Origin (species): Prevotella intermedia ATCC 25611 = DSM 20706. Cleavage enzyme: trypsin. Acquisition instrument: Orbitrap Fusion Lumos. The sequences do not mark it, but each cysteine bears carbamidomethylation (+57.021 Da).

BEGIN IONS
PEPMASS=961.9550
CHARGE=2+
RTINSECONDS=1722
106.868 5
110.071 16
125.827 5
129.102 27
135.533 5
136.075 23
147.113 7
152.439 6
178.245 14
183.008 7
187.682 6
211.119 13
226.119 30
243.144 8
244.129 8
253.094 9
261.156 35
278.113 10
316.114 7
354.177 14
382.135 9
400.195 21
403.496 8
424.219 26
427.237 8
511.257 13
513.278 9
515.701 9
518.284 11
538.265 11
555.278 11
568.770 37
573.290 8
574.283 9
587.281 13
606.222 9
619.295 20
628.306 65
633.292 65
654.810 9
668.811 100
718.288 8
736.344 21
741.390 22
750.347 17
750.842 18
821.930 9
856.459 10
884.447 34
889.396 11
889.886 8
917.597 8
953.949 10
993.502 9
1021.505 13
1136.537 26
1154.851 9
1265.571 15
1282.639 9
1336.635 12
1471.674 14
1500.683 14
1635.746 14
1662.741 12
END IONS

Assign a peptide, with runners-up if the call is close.
ARGDIDIE(+14.02)HDEAYYNK, 0.90

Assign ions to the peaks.
110.071 -> imm(H), 129.102 -> y1-H2O, 136.075 -> imm(Y), 147.113 -> y1, 211.119 -> b2-NH3, 243.144 -> y2-H2O, 244.129 -> y2-NH3, 253.094 -> internal-HD, 261.156 -> y2, 278.113 -> internal-YN, 316.114 -> internal-DEA, 382.135 -> internal-HDE, 400.195 -> b4, 424.219 -> y3, 511.257 -> b9++, 513.278 -> b5, 568.770 -> b10++, 587.281 -> y4, 628.306 -> b6, 633.292 -> b11++, 668.811 -> b12++, 741.390 -> b7, 750.347 -> b13++, 750.842 -> b13++ M+1, 856.459 -> a8, 884.447 -> b8, 1021.505 -> b9, 1136.537 -> b10, 1265.571 -> b11, 1662.741 -> b14

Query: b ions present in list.
b4, b5, b6, b7, b8, b9, b10, b11, b12, b13 and b14.

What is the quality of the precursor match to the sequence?
Referenced to the computed m/z of 961.9476, the error is +7.7 ppm.